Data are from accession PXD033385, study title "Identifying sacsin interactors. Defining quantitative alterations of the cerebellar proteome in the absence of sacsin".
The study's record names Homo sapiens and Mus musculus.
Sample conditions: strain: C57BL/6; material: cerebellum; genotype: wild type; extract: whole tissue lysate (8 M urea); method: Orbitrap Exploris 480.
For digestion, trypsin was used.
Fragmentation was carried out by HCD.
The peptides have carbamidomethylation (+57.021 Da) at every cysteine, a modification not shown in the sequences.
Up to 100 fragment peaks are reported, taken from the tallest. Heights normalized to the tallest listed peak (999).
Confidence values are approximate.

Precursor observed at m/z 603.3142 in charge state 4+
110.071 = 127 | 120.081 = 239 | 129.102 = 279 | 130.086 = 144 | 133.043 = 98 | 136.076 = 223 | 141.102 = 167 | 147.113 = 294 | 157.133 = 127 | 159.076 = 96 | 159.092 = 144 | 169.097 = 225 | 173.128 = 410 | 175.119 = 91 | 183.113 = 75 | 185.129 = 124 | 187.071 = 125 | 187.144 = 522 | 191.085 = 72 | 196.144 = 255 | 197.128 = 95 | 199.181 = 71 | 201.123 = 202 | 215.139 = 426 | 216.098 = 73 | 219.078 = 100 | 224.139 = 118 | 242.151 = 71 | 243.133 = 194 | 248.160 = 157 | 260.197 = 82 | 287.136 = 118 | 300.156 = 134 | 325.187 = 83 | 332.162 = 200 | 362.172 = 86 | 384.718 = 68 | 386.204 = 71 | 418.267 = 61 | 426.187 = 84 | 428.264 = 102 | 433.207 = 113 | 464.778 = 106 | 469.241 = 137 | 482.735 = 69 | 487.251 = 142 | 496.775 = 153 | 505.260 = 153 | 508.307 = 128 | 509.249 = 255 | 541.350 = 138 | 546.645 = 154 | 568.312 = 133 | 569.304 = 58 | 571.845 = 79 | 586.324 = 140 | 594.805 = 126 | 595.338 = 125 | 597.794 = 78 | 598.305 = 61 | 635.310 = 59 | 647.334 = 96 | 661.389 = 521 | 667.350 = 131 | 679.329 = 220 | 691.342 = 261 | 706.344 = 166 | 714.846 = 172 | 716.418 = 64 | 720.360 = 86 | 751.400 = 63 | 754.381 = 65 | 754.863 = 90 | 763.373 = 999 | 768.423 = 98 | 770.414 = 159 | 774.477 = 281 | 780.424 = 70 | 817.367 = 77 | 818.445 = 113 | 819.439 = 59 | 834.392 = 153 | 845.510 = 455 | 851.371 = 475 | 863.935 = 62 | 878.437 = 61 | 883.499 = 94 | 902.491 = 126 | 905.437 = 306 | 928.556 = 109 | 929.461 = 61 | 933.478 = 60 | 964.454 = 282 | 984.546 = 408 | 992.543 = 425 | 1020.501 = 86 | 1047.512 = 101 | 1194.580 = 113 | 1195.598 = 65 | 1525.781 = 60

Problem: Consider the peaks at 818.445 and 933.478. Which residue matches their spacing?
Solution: The distance between the peaks is 115.033, which fits the residue mass of aspartate (D), 115.027.

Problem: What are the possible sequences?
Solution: TVTNAVVTVPAYFNDSQRQATK (near certain)

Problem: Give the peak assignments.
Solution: y1 = 147.113, y2 = 248.160, y7 = 818.445, y8 = 933.478, y9 = 1047.512, y10 = 1194.580, y10 2+ = 597.794, y11 2+ = 679.329, y12 2+ = 714.846, y13 2+ = 763.373, y13 3+ = 509.249, y21 3+ = 770.414, b2 = 201.123, b5 = 487.251, b6 = 586.324, y1-H2O = 129.102, y1-NH3 = 130.086, y12-NH3 2+ = 706.344, y13-H2O 2+ = 754.381, y13-NH3 2+ = 754.863, b2-H2O = 183.113, b5-H2O = 469.241, b6-H2O = 568.312, b8-H2O = 768.423, a2 = 173.128, internal-TNA = 287.136, internal-PAY = 332.162, internal-VTNA = 386.204, imm(F) = 120.081, imm(Y) = 136.076
Looks chimeric with: TLM[Oxidation]ALGSVAVTK [z=2] - b2 = 215.139, b3 = 362.172, y4 = 418.267, y7 = 661.389, y8 = 774.477, y9 = 845.510, y10 = 992.543